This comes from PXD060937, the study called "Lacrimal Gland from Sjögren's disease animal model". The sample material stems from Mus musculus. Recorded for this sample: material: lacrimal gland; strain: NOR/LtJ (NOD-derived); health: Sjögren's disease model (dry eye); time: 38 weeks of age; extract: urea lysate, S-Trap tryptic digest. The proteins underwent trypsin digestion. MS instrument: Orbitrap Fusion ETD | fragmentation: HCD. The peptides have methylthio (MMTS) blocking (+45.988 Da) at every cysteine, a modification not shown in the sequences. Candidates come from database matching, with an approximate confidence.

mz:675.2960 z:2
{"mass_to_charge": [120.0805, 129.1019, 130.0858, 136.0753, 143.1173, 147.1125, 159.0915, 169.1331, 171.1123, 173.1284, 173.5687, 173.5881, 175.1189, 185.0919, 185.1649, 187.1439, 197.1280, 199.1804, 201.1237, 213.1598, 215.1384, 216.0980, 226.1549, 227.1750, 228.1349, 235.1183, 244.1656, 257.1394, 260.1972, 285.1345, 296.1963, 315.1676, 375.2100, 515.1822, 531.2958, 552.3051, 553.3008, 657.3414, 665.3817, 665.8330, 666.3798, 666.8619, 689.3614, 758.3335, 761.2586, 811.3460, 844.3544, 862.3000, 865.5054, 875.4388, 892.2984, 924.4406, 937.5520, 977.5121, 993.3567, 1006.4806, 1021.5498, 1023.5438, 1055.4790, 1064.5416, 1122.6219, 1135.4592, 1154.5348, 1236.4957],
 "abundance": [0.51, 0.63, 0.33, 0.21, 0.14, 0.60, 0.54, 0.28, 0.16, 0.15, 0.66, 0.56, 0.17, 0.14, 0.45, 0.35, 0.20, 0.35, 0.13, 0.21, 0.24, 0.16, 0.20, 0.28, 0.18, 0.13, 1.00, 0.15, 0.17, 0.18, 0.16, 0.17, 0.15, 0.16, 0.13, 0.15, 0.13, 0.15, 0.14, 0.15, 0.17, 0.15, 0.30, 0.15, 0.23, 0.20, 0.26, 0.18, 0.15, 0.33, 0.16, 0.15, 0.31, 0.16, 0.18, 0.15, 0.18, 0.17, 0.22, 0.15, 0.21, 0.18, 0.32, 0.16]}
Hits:
* ITDDFHDMMPK (near certain)
Modified residues: none
Elemental formula: C58H88N14O19S2
Monoisotopic mass: 1348.5792 Da
Error: -1.3 ppm
Intensity explained: 31%
Cleavages seen: 7 of 10
From protein: Endoplasmin (Hsp90b1, P08113)
Protein positions: 418-428
Neutral mass: 1348.577 Da
Peptide ends: one end was not made by the enzyme
Residues whose order the peaks leave open: D3-F5, H6-D7
Assigned peaks: 120.0805 -> imm F, 129.1019 -> y1-H2O+, 130.0858 -> y1-NH3+, 147.1125 -> y1+, 187.1439 -> a2+, 197.1280 -> b2-H2O+, 215.1384 -> b2+, 226.1549 -> y2-H2O+, 244.1656 -> y2+, 375.2100 -> y3+, 758.3335 -> y6+, 844.3544 -> b7+, 1135.4592 -> y9+, 1236.4957 -> y10+